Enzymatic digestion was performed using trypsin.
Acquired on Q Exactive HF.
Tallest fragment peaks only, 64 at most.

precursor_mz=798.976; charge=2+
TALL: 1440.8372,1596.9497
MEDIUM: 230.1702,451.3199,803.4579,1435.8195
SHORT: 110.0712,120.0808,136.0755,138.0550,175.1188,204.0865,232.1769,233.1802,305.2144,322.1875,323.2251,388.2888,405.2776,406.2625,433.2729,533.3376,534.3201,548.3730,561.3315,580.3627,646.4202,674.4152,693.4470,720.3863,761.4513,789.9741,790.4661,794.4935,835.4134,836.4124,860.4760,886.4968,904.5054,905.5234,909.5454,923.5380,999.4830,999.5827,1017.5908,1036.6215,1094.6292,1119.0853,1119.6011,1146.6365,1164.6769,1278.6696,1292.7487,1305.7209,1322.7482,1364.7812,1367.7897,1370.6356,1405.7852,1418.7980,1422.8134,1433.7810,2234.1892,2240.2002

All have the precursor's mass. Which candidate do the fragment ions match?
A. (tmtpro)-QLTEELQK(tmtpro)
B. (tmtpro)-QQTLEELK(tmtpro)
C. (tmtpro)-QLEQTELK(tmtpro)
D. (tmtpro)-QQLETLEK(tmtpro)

Best fit: D
A count of matched b and y ions gives 4 for A, 8 for B, 8 for C and 14 for D.

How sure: 99%
Fragment annotation: 305.21 cleaved tag; 405.28 a1; 433.27 b1; 451.32 y1; 533.34 a2; 561.33 b2; 580.36 y2; 646.42 a3; 674.42 b3; 693.45 y3; 789.97 prec-H2O^2+; 790.47 prec-NH3^2+; 794.49 y4; 803.46 b4; 886.50 b5-H2O; 904.51 b5; 905.52 y5-H2O; 923.54 y5; 999.58 b6-H2O; 1017.59 b6; 1036.62 y6; 1146.64 b7; 1164.68 y7; 1596.95 prec